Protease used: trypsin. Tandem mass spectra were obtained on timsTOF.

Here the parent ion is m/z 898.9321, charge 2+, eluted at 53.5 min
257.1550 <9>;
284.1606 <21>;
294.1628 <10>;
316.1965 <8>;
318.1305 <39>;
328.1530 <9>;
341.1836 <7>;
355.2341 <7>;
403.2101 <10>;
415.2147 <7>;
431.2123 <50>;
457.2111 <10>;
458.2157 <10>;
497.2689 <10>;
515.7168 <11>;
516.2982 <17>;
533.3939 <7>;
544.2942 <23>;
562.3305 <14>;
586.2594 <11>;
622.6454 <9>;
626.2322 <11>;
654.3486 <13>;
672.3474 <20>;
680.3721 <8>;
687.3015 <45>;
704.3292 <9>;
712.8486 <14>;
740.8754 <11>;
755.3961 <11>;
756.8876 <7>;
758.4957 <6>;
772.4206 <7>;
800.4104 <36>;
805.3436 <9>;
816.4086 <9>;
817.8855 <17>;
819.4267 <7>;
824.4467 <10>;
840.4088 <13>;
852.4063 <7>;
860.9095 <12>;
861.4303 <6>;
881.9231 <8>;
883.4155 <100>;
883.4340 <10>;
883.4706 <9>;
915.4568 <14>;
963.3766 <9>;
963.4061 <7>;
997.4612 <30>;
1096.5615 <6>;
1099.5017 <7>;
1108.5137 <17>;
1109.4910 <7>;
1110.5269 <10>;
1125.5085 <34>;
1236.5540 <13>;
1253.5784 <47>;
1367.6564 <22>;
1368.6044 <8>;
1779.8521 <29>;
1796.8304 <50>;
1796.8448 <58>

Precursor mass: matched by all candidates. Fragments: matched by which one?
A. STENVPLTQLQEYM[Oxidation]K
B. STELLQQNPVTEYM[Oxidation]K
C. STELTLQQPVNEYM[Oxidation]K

Choose B, STELLQQNPVTEYM[Oxidation]K. Tally of matched b and y ions: 3 for A, 12 for B and 4 for C.

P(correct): 99%
Assigned peaks: 318.1305: b3 | 355.2341: internal LLQ | 431.2123: b4 | 457.2111: y3 | 516.2982: a5 | 544.2942: b5 | 586.2594: y4 | 654.3486: b6-H2O | 672.3474: b6 | 687.3015: y5 | 772.4206: a7 | 800.4104: b7 | 819.4267: y7-CH4SO | 883.4155: y7 | 997.4612: y8 | 1108.5137: y9-NH3 | 1125.5085: y9 | 1236.5540: y10-NH3 | 1253.5784: y10